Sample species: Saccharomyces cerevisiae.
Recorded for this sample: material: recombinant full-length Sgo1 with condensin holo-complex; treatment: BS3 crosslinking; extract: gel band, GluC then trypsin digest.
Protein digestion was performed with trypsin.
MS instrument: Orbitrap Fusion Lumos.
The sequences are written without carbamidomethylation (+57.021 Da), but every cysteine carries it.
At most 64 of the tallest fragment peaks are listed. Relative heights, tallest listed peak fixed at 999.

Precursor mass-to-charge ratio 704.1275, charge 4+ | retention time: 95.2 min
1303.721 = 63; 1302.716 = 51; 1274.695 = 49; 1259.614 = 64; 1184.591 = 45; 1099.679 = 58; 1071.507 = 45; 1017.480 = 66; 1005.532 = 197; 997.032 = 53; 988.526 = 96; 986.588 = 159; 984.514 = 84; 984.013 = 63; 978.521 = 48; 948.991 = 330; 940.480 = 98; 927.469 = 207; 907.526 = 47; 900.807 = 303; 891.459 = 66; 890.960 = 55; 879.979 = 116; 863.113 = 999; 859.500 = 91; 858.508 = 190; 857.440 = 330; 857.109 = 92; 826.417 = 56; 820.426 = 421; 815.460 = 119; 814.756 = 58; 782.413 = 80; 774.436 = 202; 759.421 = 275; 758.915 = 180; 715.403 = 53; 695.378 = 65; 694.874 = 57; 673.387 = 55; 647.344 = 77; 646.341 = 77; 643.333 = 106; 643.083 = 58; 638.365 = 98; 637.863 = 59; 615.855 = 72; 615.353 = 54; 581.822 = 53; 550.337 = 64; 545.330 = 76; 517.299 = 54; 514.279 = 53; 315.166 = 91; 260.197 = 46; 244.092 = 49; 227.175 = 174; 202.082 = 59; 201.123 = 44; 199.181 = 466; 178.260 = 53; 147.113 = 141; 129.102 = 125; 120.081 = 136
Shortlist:
#1 LLQNSERDVELSSNELKVIEEQLK (0.99)
Modified residues: none; Molecular formula: C120H205N33O44; Theoretical neutral mass: 2812.4818 Da; Precursor mass error: -0.3 ppm; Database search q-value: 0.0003; Taxon: Saccharomyces cerevisiae; Precursor neutral mass: 2812.481 Da; Order taken from the database: S5-V9, S13-E15, K17-V18, E21-Q22
Interpreted peaks:
129.102	y1-H2O
147.113	y1
199.181	a2
201.123	int. LS
202.082	int. NS
227.175	b2
244.092	int. NE
260.197	y2
517.299	y4
550.337	y9(2+)
646.341	y5
715.403	y12(2+)
758.915	y13(2+)
759.421	y6
782.413	y20(3+)
815.460	y14(2+)
820.426	y21(3+)
863.113	y22(3+)
879.979	y15(2+)
900.807	y23(3+)
986.588	y8
1099.679	y9
1184.591	b10